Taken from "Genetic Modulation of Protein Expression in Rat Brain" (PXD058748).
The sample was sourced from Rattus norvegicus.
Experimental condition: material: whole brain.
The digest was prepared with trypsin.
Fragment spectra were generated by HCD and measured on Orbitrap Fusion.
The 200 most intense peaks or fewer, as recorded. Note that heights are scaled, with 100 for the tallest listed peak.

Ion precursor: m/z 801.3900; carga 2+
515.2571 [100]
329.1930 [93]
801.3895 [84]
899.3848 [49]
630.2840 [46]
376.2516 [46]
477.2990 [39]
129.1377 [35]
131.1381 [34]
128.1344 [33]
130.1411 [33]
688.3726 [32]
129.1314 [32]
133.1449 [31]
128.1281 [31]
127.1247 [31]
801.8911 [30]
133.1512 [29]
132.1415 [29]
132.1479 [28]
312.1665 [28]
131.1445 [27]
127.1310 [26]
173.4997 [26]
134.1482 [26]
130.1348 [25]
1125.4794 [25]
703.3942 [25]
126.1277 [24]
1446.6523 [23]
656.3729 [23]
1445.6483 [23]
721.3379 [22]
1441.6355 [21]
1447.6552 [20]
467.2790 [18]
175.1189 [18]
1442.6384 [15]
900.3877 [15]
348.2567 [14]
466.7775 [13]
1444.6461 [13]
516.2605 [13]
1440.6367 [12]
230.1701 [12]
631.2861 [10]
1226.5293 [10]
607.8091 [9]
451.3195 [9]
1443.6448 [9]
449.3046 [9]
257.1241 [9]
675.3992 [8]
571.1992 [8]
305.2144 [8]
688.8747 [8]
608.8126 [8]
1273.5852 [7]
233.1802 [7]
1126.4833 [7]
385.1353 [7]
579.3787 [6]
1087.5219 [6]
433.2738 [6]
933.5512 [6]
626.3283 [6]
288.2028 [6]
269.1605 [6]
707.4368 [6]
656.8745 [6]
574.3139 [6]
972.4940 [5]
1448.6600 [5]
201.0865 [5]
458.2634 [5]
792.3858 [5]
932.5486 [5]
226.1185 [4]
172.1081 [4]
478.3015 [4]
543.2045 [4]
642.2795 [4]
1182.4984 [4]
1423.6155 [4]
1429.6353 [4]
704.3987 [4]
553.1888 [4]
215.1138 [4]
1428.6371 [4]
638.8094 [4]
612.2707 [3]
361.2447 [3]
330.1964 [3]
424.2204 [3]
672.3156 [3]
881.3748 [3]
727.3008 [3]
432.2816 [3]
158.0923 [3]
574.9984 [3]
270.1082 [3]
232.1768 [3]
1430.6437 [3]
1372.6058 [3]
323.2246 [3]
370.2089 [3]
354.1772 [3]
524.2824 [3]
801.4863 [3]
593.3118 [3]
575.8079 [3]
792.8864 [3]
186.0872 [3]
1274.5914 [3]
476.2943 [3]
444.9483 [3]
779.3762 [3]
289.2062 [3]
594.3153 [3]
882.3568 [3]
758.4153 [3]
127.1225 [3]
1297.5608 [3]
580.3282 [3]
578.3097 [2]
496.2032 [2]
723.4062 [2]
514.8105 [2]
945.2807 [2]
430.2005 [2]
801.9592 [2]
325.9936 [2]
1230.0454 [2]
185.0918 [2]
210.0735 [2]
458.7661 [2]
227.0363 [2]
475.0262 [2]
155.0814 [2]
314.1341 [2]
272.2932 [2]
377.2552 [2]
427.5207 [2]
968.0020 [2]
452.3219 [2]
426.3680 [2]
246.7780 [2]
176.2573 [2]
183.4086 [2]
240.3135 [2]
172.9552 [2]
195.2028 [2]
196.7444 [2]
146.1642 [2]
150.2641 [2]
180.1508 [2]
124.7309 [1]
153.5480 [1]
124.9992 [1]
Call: (tmtpro)-ATPEPGDDGEPGR, high
Modifications: a TMTpro tag on the N-terminus | Chemical formula: C60[13C]7H105N17[15N]2O26 | Monoisotopic mass: 1600.7654 Da | Precursor mass error: +0.0 ppm | From protein: Rho guanine nucleotide exchange factor 1 (Arhgef1, A0A0G2JU01) | Residues: 431-443 | Taxon: Rattus norvegicus | Residues whose order the peaks leave open: P3-E4, P5-D7, G9-E10, P11-G12
Peak labels: reporter ion 126.1277, reporter ion 127.1225, reporter ion 127.1247, reporter ion 127.1310, reporter ion 128.1281, reporter ion 128.1344, reporter ion 129.1314, reporter ion 129.1377, reporter ion 130.1348, reporter ion 130.1411, reporter ion 131.1381, reporter ion 131.1445, reporter ion 132.1415, reporter ion 132.1479, reporter ion 133.1449, reporter ion 133.1512, reporter ion 134.1482, int(PG) 155.0814, y1-NH3 158.0923, y1 175.1189, y2-NH3 215.1138, int(PGD) 270.1082, intact tag 305.2144, y3-NH3 312.1665, y3 329.1930, y3 13C 330.1964, a1 348.2567, b1 376.2516, b1 13C 377.2552, int(PGDD) 385.1353, a2 449.3046, b2 477.2990, b2 13C 478.3015, int(PEPGD) 496.2032, y5 515.2571, y5 13C 516.2605, int(PGDDGE) 571.1992, y6-H2O 612.2707, y6 630.2840, y6 13C 631.2861, a4 675.3992, b4 703.3942, b4 13C 704.3987, y7-H2O 727.3008, p-H2O++ 792.3858, p-H2O++ 13C 792.8864, p++ 801.3895, p++ 13C 801.8911, y9-H2O 881.3748, y9-NH3 882.3568, y9 899.3848, y9 13C 900.3877, b7 972.4940, b8 1087.5219, y11 1125.4794, y11 13C 1126.4833, y12 1226.5293, b10 1273.5852, b10 13C 1274.5914